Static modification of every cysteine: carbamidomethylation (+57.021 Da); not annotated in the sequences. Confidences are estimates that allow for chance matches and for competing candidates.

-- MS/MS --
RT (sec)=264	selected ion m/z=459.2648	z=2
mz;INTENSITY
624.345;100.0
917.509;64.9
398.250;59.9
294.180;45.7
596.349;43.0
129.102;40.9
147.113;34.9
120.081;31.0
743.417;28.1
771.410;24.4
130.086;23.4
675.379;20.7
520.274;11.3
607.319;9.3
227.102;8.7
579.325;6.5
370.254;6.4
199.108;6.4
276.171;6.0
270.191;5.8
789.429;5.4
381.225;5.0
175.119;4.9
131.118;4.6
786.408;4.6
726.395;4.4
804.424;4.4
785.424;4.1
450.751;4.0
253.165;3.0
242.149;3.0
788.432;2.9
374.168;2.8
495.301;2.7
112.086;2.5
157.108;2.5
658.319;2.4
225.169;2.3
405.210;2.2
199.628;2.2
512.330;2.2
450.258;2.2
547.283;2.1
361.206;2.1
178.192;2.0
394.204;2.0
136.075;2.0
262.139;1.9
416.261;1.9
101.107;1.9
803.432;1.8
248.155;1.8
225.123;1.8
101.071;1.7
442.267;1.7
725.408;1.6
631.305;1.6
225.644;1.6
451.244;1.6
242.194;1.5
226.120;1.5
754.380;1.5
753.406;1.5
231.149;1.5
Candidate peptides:
  RLQPEFK: 0.99
Modifications: none
Elemental formula: C42H68N12O11
Calculated mass: 916.5131 Da
Precursor mass error: +2.2 ppm
Intensity explained: 76%
Cleavages seen: 5 of 6
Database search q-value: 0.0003
Precursor neutral mass: 916.515 Da
Residues whose order the peaks leave open: R1-L2
Ion assignments:
101.071 imm. Q
101.107 imm. K
112.086 imm. R-NH3
120.081 imm. F
129.102 y1-H2O
130.086 y1-NH3
147.113 y1
199.108 internal-PE-CO
226.120 internal-QP
227.102 internal-PE
242.149 internal-LQ
242.194 a2
248.155 b4^2
253.165 b2-NH3
270.191 b2
276.171 y2-H2O
294.180 y2
370.254 a3
374.168 internal-PEF
381.225 b3-NH3
398.250 b3
405.210 y3-H2O
450.258 parent-H2O^2
450.751 parent-NH3^2
495.301 b4
520.274 y4
596.349 a5
607.319 b5-NH3
624.345 b5
631.305 y5-NH3
743.417 a6
753.406 b6-H2O
754.380 b6-NH3
771.410 b6

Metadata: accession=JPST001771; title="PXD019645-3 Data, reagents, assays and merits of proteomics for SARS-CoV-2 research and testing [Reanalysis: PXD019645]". Conditions of this sample: material: cells. The protease here was trypsin. MS used: Orbitrap Fusion Lumos.